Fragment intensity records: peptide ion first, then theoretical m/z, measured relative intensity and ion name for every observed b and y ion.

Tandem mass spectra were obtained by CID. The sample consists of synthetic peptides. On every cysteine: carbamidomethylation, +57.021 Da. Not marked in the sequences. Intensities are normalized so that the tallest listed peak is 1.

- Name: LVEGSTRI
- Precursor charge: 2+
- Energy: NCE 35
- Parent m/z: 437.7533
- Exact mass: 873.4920
213.160: 0.40 b(2), 288.203: 0.02 y(2), 331.677: 0.04 y(6)++, 342.202: 0.09 b(3), 372.206: 0.08 b(7)++, 381.211: 0.03 y(7)++
389.251: 0.03 y(3), 399.224: 0.02 b(4), 476.283: 0.04 y(4), 486.256: 0.01 b(5), 533.304: 0.26 y(5), 662.347: 1.00 y(6)
743.405: 0.04 b(7), 761.415: 0.02 y(7)

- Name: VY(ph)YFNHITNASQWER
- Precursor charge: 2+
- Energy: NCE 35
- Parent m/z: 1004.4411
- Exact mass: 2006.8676
304.162: 0.04 y(2), 343.105: 0.16 b(2), 490.241: 0.22 y(3), 496.233: 0.01 y(8)++, 506.169: 0.22 b(3), 509.215: 0.02 b(7)++
559.739: 0.04 b(8)++, 616.760: 0.04 b(9)++, 618.299: 0.17 y(4), 621.305: 0.04 y(10)++, 652.279: 0.04 b(10)++, 653.237: 0.11 b(4)
678.326: 0.04 y(11)++, 695.795: 0.02 b(11)++, 705.331: 0.50 y(5), 751.860: 0.08 y(12)++, 759.824: 0.13 b(12)++, 767.280: 0.15 b(5)
776.369: 0.51 y(6), 833.392: 0.48 y(13)++, 852.864: 0.01 b(13)++, 890.411: 0.42 y(7), 904.339: 0.62 b(6), 917.385: 0.06 b(14)++
954.907: 0.13 y(14)++, 991.459: 1.00 y(8), 1017.423: 0.35 b(7), 1104.543: 0.56 y(9), 1118.471: 0.09 b(8), 1232.514: 0.19 b(9)
1241.602: 0.46 y(10), 1303.551: 0.42 b(10), 1355.645: 0.33 y(11), 1390.583: 0.04 b(11), 1502.714: 0.16 y(12), 1518.641: 0.13 b(12)
1665.777: 0.02 y(13), 1704.721: 0.04 b(13), 1833.763: 0.15 b(14)

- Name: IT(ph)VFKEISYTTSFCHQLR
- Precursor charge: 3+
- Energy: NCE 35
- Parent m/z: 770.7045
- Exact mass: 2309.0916
277.164: 0.03 y(4)++, 288.203: 0.06 y(2), 295.105: 0.07 b(2), 357.179: 0.06 y(5)++, 394.174: 0.01 b(3), 416.262: 0.09 y(3)
430.713: 0.08 y(6)++, 456.236: 0.02 b(7)++, 474.229: 0.18 y(7)++, 499.752: 0.03 b(8)++, 524.753: 0.17 y(8)++, 541.242: 0.10 b(4)
553.320: 0.17 y(4), 575.277: 0.08 y(9)++, 581.283: 0.09 b(9)++, 631.807: 0.10 b(10)++, 656.809: 0.16 y(10)++, 669.337: 0.19 b(5)
682.331: 0.15 b(11)++, 700.325: 1.00 y(11)++, 713.351: 0.45 y(5), 725.847: 0.43 b(12)++, 756.867: 0.31 y(12)++, 821.388: 0.40 y(13)++
860.420: 0.19 y(6), 879.396: 0.10 b(14)++, 885.436: 0.35 y(14)++, 911.464: 0.06 b(7), 947.452: 0.14 y(7), 958.970: 0.17 y(15)++
998.496: 0.03 b(8), 1008.504: 0.26 y(16)++, 1011.955: 0.03 b(16)++, 1048.499: 0.07 y(8), 1099.011: 0.06 y(17)++, 1149.547: 0.02 y(9)
1161.559: 0.02 b(9), 1262.607: 0.02 b(10), 1312.610: 0.01 y(10)

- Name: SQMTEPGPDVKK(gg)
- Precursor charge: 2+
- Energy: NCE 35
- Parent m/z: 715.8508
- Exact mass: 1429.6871
216.098: 0.03 b(2), 261.156: 0.05 y(1), 347.138: 0.03 b(3), 389.251: 0.08 y(2), 427.740: 0.04 y(7)++, 448.186: 0.04 b(4)
488.319: 0.12 y(3), 577.229: 0.17 b(5), 608.306: 0.11 y(10)++, 674.281: 0.01 b(6), 700.399: 0.03 y(5), 731.303: 0.01 b(7)
757.420: 0.04 y(6), 854.473: 1.00 y(7), 943.383: 0.05 b(9), 983.516: 0.07 y(8), 1042.451: 0.05 b(10), 1084.563: 0.08 y(9)
1170.546: 0.03 b(11), 1215.604: 0.06 y(10)

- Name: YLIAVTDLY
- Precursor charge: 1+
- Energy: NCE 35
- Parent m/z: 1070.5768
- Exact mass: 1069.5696
390.239: 0.03 b(3), 461.276: 0.06 b(4), 560.344: 0.15 b(5), 610.308: 0.04 y(5), 661.392: 0.06 b(6), 681.345: 0.06 y(6)
776.419: 0.60 b(7), 794.429: 0.03 y(7), 889.503: 1.00 b(8), 907.513: 0.02 y(8)

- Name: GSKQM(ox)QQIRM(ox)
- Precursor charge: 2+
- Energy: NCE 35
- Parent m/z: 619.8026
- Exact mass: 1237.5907
322.154: 0.38 y(2), 401.214: 0.19 b(4), 435.238: 0.31 y(3), 483.728: 0.12 y(7)++, 537.280: 1.00 b(9)++, 547.776: 0.38 y(8)++
548.250: 0.31 b(5), 563.297: 0.19 y(4), 591.292: 0.25 y(9)++, 676.308: 0.06 b(6), 691.356: 0.19 y(5), 804.367: 0.12 b(7)
838.391: 0.31 y(6), 917.451: 0.25 b(8), 966.450: 0.31 y(7), 1073.552: 0.25 b(9)

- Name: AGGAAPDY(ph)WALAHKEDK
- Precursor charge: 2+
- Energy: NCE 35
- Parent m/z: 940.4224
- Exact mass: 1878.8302
328.162: 0.06 b(5), 391.182: 0.09 y(3), 456.251: 0.05 y(8)++, 519.277: 0.09 y(4), 540.241: 0.10 b(7), 549.291: 0.01 y(9)++
656.336: 0.24 y(5), 670.805: 0.06 y(10)++, 681.287: 0.11 b(13)++, 727.373: 0.57 y(6), 728.319: 0.18 y(11)++, 745.335: 0.06 b(14)++
776.845: 1.00 y(12)++, 783.271: 0.10 b(8), 809.856: 0.11 b(15)++, 812.364: 0.41 y(13)++, 840.457: 0.20 y(7), 847.882: 0.12 y(14)++
867.370: 0.47 b(16)++, 876.393: 0.82 y(15)++, 904.904: 0.10 y(16)++, 911.495: 0.24 y(8), 969.350: 0.11 b(9), 1040.387: 0.10 b(10)
1097.574: 0.13 y(9), 1153.471: 0.23 b(11), 1224.509: 0.14 b(12), 1340.604: 0.17 y(10), 1361.567: 0.16 b(13), 1455.630: 0.07 y(11)
1489.662: 0.13 b(14), 1552.683: 0.26 y(12), 1618.705: 0.02 b(15), 1623.720: 0.01 y(13)

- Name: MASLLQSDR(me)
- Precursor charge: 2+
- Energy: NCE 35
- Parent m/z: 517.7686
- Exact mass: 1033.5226
189.135: 0.13 y(1), 203.085: 0.21 b(2), 290.117: 0.09 b(3), 304.162: 0.11 y(2), 316.672: 0.03 y(5)++, 373.214: 0.02 y(6)++
391.194: 0.62 y(3), 403.201: 0.23 b(4), 416.730: 0.25 y(7)++, 452.248: 0.07 y(8)++, 632.336: 1.00 y(5), 644.344: 0.26 b(6)
731.376: 0.05 b(7), 745.420: 0.24 y(6), 832.452: 0.92 y(7), 846.403: 0.04 b(8), 903.489: 0.14 y(8)